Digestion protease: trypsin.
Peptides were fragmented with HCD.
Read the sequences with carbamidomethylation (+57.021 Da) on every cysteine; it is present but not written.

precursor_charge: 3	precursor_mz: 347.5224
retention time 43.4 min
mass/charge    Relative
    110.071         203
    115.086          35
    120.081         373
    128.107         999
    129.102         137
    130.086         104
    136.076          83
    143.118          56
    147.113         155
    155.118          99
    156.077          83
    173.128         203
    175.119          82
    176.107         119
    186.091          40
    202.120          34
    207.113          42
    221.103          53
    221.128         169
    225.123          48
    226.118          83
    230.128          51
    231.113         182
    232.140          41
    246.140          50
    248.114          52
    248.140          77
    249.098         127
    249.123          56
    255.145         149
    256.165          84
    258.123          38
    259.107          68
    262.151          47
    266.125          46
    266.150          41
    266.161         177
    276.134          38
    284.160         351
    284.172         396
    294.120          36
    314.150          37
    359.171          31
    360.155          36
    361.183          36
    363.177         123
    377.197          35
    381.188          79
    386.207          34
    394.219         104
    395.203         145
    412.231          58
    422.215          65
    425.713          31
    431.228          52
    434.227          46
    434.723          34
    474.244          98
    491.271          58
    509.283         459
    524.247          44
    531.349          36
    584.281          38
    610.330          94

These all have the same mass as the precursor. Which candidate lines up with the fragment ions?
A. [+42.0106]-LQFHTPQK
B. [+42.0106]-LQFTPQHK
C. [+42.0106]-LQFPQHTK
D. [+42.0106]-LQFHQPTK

Choice B ([+42.0106]-LQFTPQHK). Match counts for b and y ions: 4 for A, 8 for B, 4 for C and 4 for D.

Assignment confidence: 99%
Ions assigned: 110.07 [imm H], 120.08 [imm F], 128.11 [a1], 129.10 [y1-H2O], 130.09 [y1-NH3], 147.11 [y1], 221.13 [int. FT-CO], 226.12 [int. PQ], 231.11 [int. FT-H2O], 248.14 [int. QF-CO], 249.12 [int. FT], 255.15 [y4++], 256.17 [a2], 266.13 [int. QH], 266.15 [b2-H2O], 266.16 [y2-H2O], 276.13 [int. QF], 284.16 [b2], 284.17 [y2], 363.18 [int. PQH], 394.22 [y3-H2O], 395.20 [y3-NH3], 412.23 [y3], 431.23 [b3], 434.23 [y7-H2O++], 434.72 [y7-NH3++], 491.27 [y4-H2O], 509.28 [y4], 610.33 [y5]